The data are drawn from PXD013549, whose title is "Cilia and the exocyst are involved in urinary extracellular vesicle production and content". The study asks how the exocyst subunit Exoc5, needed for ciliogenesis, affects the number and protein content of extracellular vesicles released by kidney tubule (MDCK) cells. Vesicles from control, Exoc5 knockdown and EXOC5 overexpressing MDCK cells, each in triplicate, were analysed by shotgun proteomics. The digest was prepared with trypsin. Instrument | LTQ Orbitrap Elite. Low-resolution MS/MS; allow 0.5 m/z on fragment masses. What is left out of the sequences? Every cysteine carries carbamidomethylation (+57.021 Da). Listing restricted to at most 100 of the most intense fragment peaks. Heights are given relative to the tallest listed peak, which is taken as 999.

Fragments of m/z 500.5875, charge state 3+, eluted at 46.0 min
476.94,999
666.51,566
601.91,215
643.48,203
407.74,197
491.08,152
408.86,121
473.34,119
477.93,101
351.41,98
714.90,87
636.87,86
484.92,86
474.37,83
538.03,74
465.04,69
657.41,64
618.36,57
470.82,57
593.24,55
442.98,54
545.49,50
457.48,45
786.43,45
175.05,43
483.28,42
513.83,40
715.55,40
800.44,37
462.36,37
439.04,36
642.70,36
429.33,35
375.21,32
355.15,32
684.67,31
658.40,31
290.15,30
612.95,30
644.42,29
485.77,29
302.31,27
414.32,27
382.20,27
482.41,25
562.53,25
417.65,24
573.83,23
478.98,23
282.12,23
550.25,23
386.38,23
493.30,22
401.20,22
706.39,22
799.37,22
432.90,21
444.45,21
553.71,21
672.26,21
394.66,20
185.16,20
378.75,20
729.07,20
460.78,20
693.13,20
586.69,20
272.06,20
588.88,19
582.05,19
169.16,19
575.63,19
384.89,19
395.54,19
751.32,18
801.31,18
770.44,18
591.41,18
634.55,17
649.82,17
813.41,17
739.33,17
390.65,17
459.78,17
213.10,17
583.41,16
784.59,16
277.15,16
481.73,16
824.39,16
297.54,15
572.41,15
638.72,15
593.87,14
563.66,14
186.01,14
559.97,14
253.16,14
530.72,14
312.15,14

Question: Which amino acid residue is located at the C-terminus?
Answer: Arginine, symbol R.

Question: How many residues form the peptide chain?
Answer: A total of 13 residues.

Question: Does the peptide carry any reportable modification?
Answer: The answer is no.

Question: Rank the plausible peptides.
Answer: APEQEEDRAVSLR
Match confidence: near certain
Next best: none close

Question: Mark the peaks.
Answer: y6^2 = 351.41, y3 = 375.21, y8^2 = 473.34, y12^3 = 476.94, y5 = 545.49, y10^2 = 601.91, y11^2 = 666.51, y12^2 = 714.90, b7 = 799.37

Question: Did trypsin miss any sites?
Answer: 1 found, after R8.

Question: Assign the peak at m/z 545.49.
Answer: Identity of m/z 545.49: y5 - the last 5 residues (AVSLR), charge 1+.

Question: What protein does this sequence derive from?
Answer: Tetratricopeptide repeat protein 7A (TTC7A, A0A8C0N6I4), residues 365 to 377.